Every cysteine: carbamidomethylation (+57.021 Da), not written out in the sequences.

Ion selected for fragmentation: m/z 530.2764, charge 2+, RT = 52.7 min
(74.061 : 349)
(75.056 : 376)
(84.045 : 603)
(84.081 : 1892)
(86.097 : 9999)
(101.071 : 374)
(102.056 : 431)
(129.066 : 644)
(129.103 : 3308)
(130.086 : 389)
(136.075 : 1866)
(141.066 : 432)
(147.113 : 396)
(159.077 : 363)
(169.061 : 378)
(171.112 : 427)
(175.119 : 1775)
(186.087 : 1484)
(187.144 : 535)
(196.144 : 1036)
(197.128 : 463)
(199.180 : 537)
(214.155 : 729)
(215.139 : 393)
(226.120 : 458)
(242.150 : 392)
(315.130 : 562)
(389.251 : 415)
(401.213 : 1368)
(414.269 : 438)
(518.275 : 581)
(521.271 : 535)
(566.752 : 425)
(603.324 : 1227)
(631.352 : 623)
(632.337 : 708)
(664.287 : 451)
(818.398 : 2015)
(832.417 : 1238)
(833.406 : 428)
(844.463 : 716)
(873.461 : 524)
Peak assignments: 74.061 imm T | 84.045 imm E-H2O | 86.097 imm L/I | 101.071 a(1) | 102.056 imm E | 175.119 y(1) | 187.144 internal-IT-CO | 197.128 internal-IT-H2O | 214.155 a(2) | 215.139 internal-IT | 242.150 b(2) | 389.251 y(3) | 521.271 p-H2O++ | 632.337 y(5) | 818.398 y(7)
Putative peptide: QLADNEITR
Posterior probability: 0.90
PTMs: none
Chemical formula: C43H74N14O17
Calculated monoisotopic mass: 1058.5356 Da
Matched intensity: 47%
Cleavages seen: 4 of 8
Protein: VTC domain-containing protein (THAPSDRAFT_43150, B8CGM0)
Location: 275-283
Residues whose order the peaks leave open: Q1-L2, A3-D4, N5-E6, I7-T8

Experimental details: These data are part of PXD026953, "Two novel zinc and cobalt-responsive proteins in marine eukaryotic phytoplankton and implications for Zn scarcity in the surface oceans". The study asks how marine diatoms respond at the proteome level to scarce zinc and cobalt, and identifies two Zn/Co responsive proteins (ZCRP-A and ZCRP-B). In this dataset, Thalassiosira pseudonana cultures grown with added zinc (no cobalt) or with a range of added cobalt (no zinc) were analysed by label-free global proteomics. Conditions of this sample: organism: Thalassiosira pseudonana; strain: CCMP1335; material: whole cells; treatment: zinc added (no cobalt); time: log phase; medium: EDTA-buffered trace metal seawater medium. Peptides were produced with trypsin as the protease. Data acquired on Q Exactive.